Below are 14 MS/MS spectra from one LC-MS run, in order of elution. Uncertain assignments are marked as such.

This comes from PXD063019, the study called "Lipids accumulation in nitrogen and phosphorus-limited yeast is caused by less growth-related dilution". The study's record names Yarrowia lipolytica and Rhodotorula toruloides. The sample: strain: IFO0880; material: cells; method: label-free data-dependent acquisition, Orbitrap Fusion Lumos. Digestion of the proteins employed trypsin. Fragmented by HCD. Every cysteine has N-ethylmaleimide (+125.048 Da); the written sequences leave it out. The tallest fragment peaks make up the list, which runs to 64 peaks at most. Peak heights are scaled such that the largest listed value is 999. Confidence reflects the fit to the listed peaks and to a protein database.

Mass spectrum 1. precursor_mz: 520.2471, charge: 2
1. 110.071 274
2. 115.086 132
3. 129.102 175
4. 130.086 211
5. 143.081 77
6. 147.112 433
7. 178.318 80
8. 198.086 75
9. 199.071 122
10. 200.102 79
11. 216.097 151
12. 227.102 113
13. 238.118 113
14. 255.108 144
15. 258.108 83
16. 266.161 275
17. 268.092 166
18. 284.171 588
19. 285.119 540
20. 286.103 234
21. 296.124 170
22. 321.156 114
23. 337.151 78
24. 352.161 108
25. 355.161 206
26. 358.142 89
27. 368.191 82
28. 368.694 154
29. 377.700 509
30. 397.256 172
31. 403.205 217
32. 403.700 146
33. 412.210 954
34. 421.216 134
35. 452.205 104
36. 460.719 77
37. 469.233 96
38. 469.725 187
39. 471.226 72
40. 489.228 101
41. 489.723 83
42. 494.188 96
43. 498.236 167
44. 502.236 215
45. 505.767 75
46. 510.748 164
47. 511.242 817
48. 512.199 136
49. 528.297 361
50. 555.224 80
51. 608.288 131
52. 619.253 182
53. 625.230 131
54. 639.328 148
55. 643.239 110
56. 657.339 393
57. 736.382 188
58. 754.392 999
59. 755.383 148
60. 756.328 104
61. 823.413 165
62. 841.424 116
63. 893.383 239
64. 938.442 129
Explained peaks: 147.112 y1, 284.171 y2, 397.256 y3, 528.297 y4, 657.339 y5, 754.392 y6, 377.700 y6++, 841.424 y7, 421.216 y7++, 938.442 y8, 469.725 y8++, 199.071 b2, 286.103 b3, 512.199 b5, 643.239 b6, 756.328 b7, 893.383 b8, 129.102 y1-H2O, 130.086 y1-NH3, 266.161 y2-H2O, 639.328 y5-H2O, 736.382 y6-H2O, 368.694 y6-H2O++, 823.413 y7-H2O, 412.210 y7-H2O++, 460.719 y8-H2O++, 268.092 b3-H2O, 494.188 b5-H2O, 625.230 b6-H2O, 258.108 a3, 511.242 parent-H2O++, 227.102 int. PE, 358.142 int. PEM, 471.226 int. PEMI, 608.288 int. PEMIH, 110.071 immonium H
Proposed peptide: TN(-17.03)SPEMIHK
Confidence: medium, 75%
Competing matches: none found
Precursor neutral mass: 1038.480 Da

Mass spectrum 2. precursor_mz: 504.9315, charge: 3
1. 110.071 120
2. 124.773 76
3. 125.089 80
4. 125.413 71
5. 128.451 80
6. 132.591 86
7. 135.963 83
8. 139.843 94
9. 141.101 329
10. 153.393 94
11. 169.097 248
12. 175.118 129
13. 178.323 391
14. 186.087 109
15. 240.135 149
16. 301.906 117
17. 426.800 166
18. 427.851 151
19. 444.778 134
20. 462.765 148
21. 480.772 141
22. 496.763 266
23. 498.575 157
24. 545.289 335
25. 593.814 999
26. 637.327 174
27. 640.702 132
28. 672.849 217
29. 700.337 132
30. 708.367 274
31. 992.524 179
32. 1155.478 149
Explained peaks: 992.524 y10, 496.763 y10++, 545.289 y11++, 593.814 y12++, 637.327 y13++, 672.849 y14++, 708.367 y15++, 169.097 b2, 240.135 b3, 141.101 a2, 110.071 immonium H
Proposed peptide: PAASPPPHAEAAPATK
Confidence: fairly high, 90%
Competing matches: none found
Chemical formula: C67H105N19O21 | Precursor error: -0.4 ppm | Precursor neutral mass: 1511.773 Da

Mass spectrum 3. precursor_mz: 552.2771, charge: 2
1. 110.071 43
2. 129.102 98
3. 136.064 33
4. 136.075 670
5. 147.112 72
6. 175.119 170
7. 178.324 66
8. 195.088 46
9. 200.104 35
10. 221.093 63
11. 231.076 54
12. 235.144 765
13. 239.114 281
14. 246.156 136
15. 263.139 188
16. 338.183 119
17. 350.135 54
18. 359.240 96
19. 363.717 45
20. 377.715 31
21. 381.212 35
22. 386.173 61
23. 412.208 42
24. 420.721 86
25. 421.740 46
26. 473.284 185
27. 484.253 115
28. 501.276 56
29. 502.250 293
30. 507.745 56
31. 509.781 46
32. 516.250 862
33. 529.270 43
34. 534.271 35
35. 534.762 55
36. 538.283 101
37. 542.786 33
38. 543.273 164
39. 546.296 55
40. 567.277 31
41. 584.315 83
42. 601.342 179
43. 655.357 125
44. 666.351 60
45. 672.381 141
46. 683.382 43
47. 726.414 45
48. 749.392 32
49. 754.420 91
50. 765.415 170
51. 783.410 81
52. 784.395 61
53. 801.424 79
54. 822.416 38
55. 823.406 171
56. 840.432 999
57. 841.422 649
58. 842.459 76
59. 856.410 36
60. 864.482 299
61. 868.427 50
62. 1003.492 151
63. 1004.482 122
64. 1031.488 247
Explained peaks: none
Proposed peptide: no reliable match
Precursor neutral mass: 1102.540 Da

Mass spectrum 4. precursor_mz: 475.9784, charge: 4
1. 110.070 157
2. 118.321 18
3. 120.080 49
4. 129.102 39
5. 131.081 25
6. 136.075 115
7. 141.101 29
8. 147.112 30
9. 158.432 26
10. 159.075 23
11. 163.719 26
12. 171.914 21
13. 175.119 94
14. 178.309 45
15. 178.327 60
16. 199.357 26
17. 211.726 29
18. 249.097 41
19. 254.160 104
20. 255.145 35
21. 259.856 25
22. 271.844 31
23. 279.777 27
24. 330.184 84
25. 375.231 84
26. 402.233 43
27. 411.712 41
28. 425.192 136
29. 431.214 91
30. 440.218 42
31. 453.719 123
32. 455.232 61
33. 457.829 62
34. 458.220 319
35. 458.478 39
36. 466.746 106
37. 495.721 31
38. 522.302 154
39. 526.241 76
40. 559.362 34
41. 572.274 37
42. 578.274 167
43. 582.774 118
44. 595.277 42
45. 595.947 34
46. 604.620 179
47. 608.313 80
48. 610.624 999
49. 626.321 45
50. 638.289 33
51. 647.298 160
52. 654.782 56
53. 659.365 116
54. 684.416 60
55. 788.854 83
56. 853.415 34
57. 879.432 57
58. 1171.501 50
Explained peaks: 175.119 y1, 375.231 y3, 522.302 y4, 659.365 y5, 330.184 y5++, 411.712 y6++, 455.232 y7++, 582.774 y10++, 647.298 y11++, 788.854 y14++, 526.241 y14+++, 578.274 y15+++, 610.624 y16+++, 458.220 y16++++, 608.313 b6, 638.289 y11-H2O++, 141.101 a2, 131.081 int. GT-CO, 159.075 int. GT, 254.160 int. PR, 110.070 immonium H, 120.080 immonium F, 136.075 immonium Y
Proposed peptide: APRPGEEN(-17.03)GTSYHFVTR
Confidence: medium, 70%
Competing matches: none found
Precursor neutral mass: 1899.884 Da

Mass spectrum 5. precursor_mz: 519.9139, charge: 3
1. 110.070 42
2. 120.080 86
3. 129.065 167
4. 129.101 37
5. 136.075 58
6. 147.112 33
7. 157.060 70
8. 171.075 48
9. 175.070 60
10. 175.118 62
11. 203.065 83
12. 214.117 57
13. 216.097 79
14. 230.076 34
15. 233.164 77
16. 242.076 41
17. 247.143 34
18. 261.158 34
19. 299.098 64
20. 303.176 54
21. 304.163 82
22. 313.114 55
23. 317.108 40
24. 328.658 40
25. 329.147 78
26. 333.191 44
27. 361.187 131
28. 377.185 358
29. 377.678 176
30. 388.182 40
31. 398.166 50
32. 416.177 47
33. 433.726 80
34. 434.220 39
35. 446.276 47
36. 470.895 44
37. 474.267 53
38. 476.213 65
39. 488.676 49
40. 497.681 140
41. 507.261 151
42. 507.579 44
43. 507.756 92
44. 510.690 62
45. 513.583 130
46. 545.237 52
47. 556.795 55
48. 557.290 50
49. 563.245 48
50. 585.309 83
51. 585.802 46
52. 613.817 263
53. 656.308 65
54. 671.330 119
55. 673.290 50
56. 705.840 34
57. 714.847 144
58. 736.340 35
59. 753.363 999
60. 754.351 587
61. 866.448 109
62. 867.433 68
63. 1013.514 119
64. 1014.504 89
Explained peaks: 175.118 y1, 303.176 y2, 656.308 y5, 328.658 y5++, 753.363 y6, 377.185 y6++, 866.448 y7, 433.726 y7++, 1013.514 y8, 507.261 y8++, 556.795 y9++, 585.309 y10++, 613.817 y11++, 671.330 y12++, 714.847 y13++, 129.065 b2, 216.097 b3, 736.340 y6-NH3, 705.840 y13-H2O++, 313.114 b4-H2O, 673.290 b8-H2O, 513.583 parent-H2O+++, 175.070 int. SD-CO, 203.065 int. SD, 214.117 int. GGV, 230.076 int. DGG, 233.164 int. FI-CO, 247.143 int. VF, 261.158 int. FI, 304.163 int. GVF, 317.108 int. SDGG, 329.147 int. DGGV, 361.187 int. GGVF, 110.070 immonium H, 120.080 immonium F
Proposed peptide: GASDGGVFIPHSEQR selected as M+1
Confidence: fairly high, 85%
Competing matches: none found
Chemical formula: C66H101N21O23 | Precursor neutral mass: 1556.720 Da (M+1 peak)

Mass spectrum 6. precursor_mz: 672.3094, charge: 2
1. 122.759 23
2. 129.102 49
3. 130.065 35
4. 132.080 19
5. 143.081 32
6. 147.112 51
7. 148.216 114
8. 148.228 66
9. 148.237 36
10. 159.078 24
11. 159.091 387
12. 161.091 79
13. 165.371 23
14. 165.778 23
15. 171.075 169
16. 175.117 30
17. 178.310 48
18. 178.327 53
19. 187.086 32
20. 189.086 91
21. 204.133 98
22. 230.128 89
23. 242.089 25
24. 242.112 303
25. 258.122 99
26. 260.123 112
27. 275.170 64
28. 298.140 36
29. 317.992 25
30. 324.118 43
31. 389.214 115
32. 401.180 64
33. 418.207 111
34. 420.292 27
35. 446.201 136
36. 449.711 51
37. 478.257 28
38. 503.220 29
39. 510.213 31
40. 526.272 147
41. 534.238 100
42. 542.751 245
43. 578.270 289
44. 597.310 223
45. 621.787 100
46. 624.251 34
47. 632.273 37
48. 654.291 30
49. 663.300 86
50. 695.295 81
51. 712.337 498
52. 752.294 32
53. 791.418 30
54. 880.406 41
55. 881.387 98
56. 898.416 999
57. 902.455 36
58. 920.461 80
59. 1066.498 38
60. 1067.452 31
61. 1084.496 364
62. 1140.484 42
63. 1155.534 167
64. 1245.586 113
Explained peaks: 147.112 y1, 204.133 y2, 275.170 y3, 389.214 y4, 526.272 y5, 597.310 y6, 712.337 y7, 898.416 y8, 449.711 y8++, 1084.496 y9, 542.751 y9++, 1155.534 y10, 578.270 y10++, 621.787 y11++, 189.086 b2, 260.123 b3, 446.201 b4, 1140.484 b10, 129.102 y1-H2O, 880.406 y8-H2O, 881.387 y8-NH3, 534.238 y9-NH3++, 171.075 b2-H2O, 242.112 b3-H2O, 161.091 a2, 418.207 a4, 663.300 parent-H2O++, 159.078 int. SA, 230.128 int. AW-CO, 258.122 int. AW, 159.091 immonium W
Proposed peptide: TSAWWDAHNAGK
Confidence: high, 99%
Competing matches: none found
Chemical formula: C60H82N18O18 | Precursor error: -0.9 ppm | Precursor neutral mass: 1342.604 Da

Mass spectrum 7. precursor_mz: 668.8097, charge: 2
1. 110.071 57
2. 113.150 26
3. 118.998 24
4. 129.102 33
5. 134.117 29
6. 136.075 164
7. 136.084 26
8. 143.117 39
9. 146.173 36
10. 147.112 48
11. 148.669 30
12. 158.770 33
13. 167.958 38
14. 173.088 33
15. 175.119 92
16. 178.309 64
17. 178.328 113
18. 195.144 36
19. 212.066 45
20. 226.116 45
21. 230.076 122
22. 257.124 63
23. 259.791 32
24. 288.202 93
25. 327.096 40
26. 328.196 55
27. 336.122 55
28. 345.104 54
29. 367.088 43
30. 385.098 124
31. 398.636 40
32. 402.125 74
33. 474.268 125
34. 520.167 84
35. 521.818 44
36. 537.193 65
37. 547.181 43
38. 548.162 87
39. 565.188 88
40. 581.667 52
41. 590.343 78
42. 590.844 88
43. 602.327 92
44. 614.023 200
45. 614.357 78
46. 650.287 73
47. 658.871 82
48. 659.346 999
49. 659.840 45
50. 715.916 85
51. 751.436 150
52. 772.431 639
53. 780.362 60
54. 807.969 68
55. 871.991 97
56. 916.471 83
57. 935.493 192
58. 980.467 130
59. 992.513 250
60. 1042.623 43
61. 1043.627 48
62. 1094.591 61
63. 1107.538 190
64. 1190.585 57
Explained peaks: 175.119 y1, 288.202 y2, 474.268 y4, 602.327 y5, 659.346 y6, 772.431 y7, 935.493 y8, 992.513 y9, 1107.538 y10, 230.076 b2, 345.104 b3, 402.125 b4, 565.188 b5, 212.066 b2-H2O, 327.096 b3-H2O, 385.098 b4-NH3, 547.181 b5-H2O, 548.162 b5-NH3, 537.193 a5, 136.075 immonium Y
Proposed peptide: DNN(+0.98)GYIGQGELR
Confidence: high, 99%
Competing matches: none found
Chemical formula: C55H85N17O22 | Precursor error: -0.5 ppm | Precursor neutral mass: 1335.605 Da

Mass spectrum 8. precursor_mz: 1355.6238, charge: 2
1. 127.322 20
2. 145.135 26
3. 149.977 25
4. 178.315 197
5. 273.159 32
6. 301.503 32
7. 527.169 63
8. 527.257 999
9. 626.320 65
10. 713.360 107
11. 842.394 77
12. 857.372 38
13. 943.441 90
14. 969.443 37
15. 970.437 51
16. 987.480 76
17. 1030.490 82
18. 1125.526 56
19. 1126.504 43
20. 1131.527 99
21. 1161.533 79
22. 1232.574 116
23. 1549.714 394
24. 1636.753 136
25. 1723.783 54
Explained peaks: 527.257 y5, 626.320 y6, 713.360 y7, 842.394 y8, 943.441 y9, 1030.490 y10, 1131.527 y11, 1232.574 y12, 1549.714 y15, 1636.753 y16, 1723.783 y17, 987.480 b9, 1161.533 b11, 970.437 b9-NH3
Proposed peptide: IDISNTTNQSSPGYTTSTESVPAD(-18.01)SR
Confidence: very low, 20%
Competing matches: IDISNTTNQSSPGYTTSTESVPADS(-18.01)R (very low, 15%)
The fragments leave the site open.
Precursor neutral mass: 2709.233 Da

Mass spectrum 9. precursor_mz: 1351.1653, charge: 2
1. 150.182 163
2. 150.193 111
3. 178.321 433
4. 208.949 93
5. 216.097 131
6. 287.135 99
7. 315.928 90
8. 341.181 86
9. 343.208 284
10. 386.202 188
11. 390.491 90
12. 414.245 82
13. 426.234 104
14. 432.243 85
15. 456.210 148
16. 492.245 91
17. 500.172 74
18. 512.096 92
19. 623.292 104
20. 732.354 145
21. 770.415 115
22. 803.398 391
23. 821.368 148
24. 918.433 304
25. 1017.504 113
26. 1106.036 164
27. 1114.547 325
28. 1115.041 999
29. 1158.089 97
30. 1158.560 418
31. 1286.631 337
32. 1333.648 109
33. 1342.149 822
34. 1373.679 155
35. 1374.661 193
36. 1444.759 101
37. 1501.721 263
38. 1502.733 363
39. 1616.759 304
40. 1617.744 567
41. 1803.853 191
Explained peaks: 343.208 y3, 414.245 y4, 732.354 y8, 803.398 y9, 918.433 y10, 1017.504 y11, 1286.631 y14, 1373.679 y15, 1501.721 y17, 1616.759 y18, 1114.547 y25++, 216.097 b2, 287.135 b3, 386.202 b4, 770.415 b8, 1106.036 y25-NH3++, 456.210 b5-NH3, 1342.149 parent-NH3++, 426.234 int. PSLGA, 1115.041 y25++ M+1, 1502.733 y17 M+1
Proposed peptide: QSAVSPSLGASVN(+0.98)GASPATVDAGSSSAPAR selected as M+1
Confidence: medium, 80%
Competing matches: QSAVSPSLGASVNGASPATVDAGSSSAPAR selected as M+2 (very low, 5%)
The extra dalton could be deamidation or an isotope peak.
Precursor neutral mass: 2700.316 Da (M+1 peak)

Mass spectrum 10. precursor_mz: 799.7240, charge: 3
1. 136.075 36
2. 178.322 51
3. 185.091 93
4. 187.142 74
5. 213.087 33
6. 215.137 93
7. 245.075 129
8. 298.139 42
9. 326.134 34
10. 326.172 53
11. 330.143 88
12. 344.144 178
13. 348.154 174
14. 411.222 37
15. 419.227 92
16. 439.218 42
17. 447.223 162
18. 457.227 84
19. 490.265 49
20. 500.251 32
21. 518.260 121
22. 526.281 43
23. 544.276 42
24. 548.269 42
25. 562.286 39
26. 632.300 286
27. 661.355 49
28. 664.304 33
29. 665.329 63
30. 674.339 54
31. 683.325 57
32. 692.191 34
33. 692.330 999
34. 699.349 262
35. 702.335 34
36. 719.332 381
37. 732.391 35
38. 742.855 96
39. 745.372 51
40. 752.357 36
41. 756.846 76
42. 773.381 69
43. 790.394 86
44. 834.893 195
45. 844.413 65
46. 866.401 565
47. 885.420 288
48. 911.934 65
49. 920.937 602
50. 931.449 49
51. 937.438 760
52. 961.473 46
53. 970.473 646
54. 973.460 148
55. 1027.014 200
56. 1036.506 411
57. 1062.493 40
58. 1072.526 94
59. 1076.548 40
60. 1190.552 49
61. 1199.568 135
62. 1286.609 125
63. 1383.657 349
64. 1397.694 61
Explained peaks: 674.339 y5, 745.372 y6, 931.449 y7, 1062.493 y8, 1190.552 y9, 664.304 y10++, 756.846 y12++, 834.893 y14++, 885.420 y15++, 920.937 y16++, 970.473 y17++, 1027.014 y18++, 1076.548 y19++, 245.075 b2, 344.144 b3, 457.227 b4, 961.473 b18++, 911.934 y16-H2O++, 326.134 b3-H2O, 439.218 b4-H2O, 136.075 immonium Y
Proposed peptide: EDVIVATGVGQHQMWAAQHYR selected as M+1
Confidence: high, 99%
Competing matches: none found
Chemical formula: C105H158N32O31S | Precursor neutral mass: 2396.150 Da (M+1 peak)

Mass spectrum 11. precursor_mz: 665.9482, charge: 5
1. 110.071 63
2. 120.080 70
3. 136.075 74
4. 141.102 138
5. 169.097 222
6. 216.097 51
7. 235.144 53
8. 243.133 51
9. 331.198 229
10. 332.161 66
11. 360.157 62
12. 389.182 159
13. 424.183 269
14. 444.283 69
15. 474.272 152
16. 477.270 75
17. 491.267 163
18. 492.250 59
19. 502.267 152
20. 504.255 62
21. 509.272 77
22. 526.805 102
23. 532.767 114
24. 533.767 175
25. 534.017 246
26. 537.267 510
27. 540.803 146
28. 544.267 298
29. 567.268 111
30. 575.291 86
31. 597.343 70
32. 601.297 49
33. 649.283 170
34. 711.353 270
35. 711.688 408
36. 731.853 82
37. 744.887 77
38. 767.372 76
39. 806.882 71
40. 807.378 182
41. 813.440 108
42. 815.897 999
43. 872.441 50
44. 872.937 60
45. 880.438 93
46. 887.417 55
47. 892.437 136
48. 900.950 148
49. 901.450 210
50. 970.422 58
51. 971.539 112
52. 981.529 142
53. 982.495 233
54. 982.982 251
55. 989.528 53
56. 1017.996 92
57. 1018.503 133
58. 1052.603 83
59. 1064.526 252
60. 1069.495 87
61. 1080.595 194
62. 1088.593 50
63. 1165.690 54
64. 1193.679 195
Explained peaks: 504.255 y5, 575.291 y6, 880.438 y9, 1064.526 y11, 532.767 y11++, 601.297 y12++, 731.853 y15++, 767.372 y16++, 815.897 y17++, 544.267 y17+++, 872.441 y18++, 900.950 y19++, 1017.996 y21++, 711.353 y22+++, 813.440 b8, 981.529 b10, 491.267 b10++, 1080.595 b11, 540.803 b11++, 1193.679 b12, 597.343 b12++, 807.378 y17-NH3++, 892.437 y19-NH3++, 1052.603 a11, 1165.690 a12, 141.102 int. PA-CO, 169.097 int. PA, 332.161 int. PAY, 389.182 int. PAYG, 502.267 int. PAYGL, 567.268 int. PAGGFH, 110.071 immonium H, 120.080 immonium F, 136.075 immonium Y, 711.688 y22+++ M+1, 872.937 y18++ M+1, 901.450 y19++ M+1, 1018.503 y21++ M+1
Proposed peptide: FRQGPLGGPAVLPAYGLPAGGFHPSPAHAASNGR selected as M+1
Confidence: fairly high, 90%
Competing matches: none found
Chemical formula: C151H226N46O40 | Precursor neutral mass: 3324.705 Da (M+1 peak)

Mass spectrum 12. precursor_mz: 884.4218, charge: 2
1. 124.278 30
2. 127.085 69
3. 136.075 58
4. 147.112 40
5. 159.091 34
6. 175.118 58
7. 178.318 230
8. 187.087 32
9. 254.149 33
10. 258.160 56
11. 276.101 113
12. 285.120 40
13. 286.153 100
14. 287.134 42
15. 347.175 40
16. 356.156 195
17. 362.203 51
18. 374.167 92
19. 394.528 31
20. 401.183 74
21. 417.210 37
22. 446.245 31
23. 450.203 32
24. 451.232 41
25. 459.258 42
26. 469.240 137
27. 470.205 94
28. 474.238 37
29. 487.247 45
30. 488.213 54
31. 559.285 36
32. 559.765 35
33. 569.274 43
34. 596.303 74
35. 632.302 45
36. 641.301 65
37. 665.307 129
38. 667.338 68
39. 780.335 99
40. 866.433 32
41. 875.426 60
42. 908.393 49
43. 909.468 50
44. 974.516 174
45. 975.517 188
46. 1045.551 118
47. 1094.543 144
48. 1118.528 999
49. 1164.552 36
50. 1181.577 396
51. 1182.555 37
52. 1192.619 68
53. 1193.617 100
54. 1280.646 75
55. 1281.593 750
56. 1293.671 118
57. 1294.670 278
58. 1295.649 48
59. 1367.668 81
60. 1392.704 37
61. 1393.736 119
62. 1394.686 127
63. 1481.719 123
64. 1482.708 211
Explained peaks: 175.118 y1, 665.307 y4, 780.335 y5, 908.393 y6, 1118.528 y8, 559.765 y8++, 1281.593 y9, 641.301 y9++, 1394.686 y10, 1481.719 y11, 287.134 b3, 374.167 b4, 487.247 b5, 356.156 b4-H2O, 469.240 b5-H2O, 632.302 b6-H2O, 459.258 a5, 875.426 parent-H2O++, 136.075 immonium Y
Proposed peptide: ASQSIYPLQN(+0.98)CYVR
Confidence: high, 99%
Competing matches: none found
Chemical formula: C78H118N20O25S | Precursor error: -0.4 ppm | Precursor neutral mass: 1766.829 Da

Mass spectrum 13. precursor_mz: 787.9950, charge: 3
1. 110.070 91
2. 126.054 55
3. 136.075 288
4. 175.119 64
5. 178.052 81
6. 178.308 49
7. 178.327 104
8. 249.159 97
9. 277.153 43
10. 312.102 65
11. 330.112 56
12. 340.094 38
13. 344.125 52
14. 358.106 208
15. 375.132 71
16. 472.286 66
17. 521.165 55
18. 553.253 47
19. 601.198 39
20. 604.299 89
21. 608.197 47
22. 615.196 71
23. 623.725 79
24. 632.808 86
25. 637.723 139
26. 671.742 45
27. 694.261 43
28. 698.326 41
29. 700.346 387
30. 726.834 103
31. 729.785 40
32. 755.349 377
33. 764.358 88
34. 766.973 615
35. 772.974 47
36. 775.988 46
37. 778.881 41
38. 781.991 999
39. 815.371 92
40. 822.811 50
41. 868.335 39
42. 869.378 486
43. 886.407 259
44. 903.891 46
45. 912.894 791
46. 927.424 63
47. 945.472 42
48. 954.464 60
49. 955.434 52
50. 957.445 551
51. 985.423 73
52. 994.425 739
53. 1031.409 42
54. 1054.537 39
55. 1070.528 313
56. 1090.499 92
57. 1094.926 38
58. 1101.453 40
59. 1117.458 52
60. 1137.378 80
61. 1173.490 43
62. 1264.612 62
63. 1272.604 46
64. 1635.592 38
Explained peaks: 175.119 y1, 472.286 y4, 700.346 y5, 815.371 y6, 886.407 y7, 957.445 y8, 1070.528 y9, 604.299 y10++, 1264.612 y11, 632.808 y11++, 869.378 y7-NH3, 340.094 b2-NH3, 110.070 immonium H, 136.075 immonium Y
Proposed peptide: QCYSCGGM(+15.99)GHLAADCPSIR selected as M+2
Confidence: low, 55%
Competing matches: Q(+0.98)CYSCGGM(+15.99)GHLAADCPSIR selected as M+1 (low, 45%)
The extra dalton could be deamidation or an isotope peak.
Precursor neutral mass: 2360.963 Da (M+2 peak)

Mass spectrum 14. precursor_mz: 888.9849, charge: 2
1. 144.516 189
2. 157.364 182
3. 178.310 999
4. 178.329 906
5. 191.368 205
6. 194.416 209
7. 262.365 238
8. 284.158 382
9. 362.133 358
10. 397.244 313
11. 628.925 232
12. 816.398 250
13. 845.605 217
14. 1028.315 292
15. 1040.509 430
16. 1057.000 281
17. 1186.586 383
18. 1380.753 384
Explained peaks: 1040.509 y11, 1380.753 y14, 284.158 b3, 397.244 b4
Proposed peptide: SPVIIQVSQGGAAFFAGK
Confidence: low, 50%
Competing matches: none found
Precursor neutral mass: 1775.955 Da